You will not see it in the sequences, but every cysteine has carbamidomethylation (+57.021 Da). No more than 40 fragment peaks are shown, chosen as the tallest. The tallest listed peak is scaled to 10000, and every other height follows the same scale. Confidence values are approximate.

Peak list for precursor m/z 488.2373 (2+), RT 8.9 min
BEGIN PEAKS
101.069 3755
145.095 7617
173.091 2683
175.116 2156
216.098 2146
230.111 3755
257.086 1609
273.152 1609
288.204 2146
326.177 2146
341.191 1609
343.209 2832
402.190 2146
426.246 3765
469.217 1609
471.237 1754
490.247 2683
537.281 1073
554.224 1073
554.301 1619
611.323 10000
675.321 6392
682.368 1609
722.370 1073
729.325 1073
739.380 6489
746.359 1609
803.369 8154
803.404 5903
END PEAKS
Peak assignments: y1 +R 175.12; y3 +PA 343.21; y4 +M[Oxidation] 490.25; y6 +GQ 675.32; y7 +A 746.36; y8 +G 803.37; y8 2+ 402.19; b2 +TA 173.09; b3 +G 230.11; y3-NH3 326.18; y4-CH4SO 426.25; y5-CH4SO 554.30; y6-CH4SO 611.32; y7-CH4SO 682.37; y7-NH3 729.33; y8-CH4SO 739.38; b6-NH3 469.22; a2 145.10; immonium Q 101.07
Rank 1: TAGAGQM[Oxidation]PAR
ID confidence: 99%
Not ruled out: none
Modified residues: oxidation on M7
Error: -0.3 ppm
Intensity explained: 78%
Backbone bonds with an ion: 6 of 9
Observed mass: 974.460 Da

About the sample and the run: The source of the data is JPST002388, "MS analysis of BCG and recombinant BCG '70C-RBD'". The study checks expression of a recombinant fusion protein (MPB70 C-terminal region with the SARS-CoV-2 spike receptor-binding domain) in Mycobacterium bovis BCG. Culture filtrate and cell lysate of parental BCG and recombinant BCG 70C-RBD were separated by SDS-PAGE, and bands near 40 and 60 kDa were analysed by LC-MS/MS. Experimental condition: organism: Mycobacterium bovis BCG; medium: Sauton medium; extract: SDS-PAGE gel band, in-gel trypsin digest. The proteins underwent trypsin digestion. Which instrument? TripleTOF 5600.